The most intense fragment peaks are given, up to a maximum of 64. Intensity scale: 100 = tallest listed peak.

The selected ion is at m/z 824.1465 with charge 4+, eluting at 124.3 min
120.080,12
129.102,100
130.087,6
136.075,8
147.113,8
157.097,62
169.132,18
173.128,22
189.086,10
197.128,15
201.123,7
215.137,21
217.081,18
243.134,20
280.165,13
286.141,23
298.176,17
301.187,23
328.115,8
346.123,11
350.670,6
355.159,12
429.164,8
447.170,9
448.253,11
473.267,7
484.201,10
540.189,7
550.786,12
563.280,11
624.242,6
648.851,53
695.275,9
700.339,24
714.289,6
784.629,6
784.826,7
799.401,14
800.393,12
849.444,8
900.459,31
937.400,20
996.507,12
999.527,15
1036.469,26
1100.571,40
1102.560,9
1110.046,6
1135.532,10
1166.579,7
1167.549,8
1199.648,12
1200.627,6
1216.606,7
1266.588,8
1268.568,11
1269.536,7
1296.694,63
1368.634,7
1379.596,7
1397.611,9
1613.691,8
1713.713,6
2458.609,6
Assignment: [+43.0058]-LESEETMVLEAHDAQGDVPVTVTVHDFPGK
Certainty: 85%
Modifications: carbamylation on the N-terminus
Calculated mass: 3292.5558 Da
Mass error: +0.3 ppm
Matched intensity: 76%
Backbone bonds with an ion: 15 of 29
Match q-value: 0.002
Source protein: Complement C3 (C3, P01024)
Protein's organism: Homo sapiens
Measured neutral mass: 3292.557 Da
Explained peaks:
ion	m/z
imm. F	120.080
a1	129.102
y1-NH3	130.087
y1	147.113
b1	157.097
internal-VP-CO	169.132
internal-VT-CO	173.128
internal-ES-CO	189.086
internal-VP	197.128
internal-VT	201.123
internal-LE-CO	215.137
internal-ES	217.081
internal-LE	243.134
internal-PVT-H2O	280.165
b2	286.141
internal-PVT	298.176
y3	301.187
internal-ESE-H2O	328.115
internal-ESE	346.123
y6++	350.670
b3-H2O	355.159
internal-SEET	447.170
y4	448.253
b4-H2O	484.201
y10++	550.786
y5	563.280
y12++	648.851
y6	700.339
b6-H2O	714.289
y7	799.401
y8	900.459
y9	999.527
y10	1100.571
y21++	1110.046
y22++	1166.579
y11	1199.648
y12	1296.694

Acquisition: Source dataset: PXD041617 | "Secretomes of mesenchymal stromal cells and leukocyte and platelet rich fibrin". Taxon: Homo sapiens. Sample conditions: material: L-PRF conditioned medium; extract: conditioned medium, 3 kDa ultrafiltration. Peptides were generated by digestion with trypsin. The peptide ions were fragmented by HCD; the mass spectrometer was LTQ Orbitrap Elite.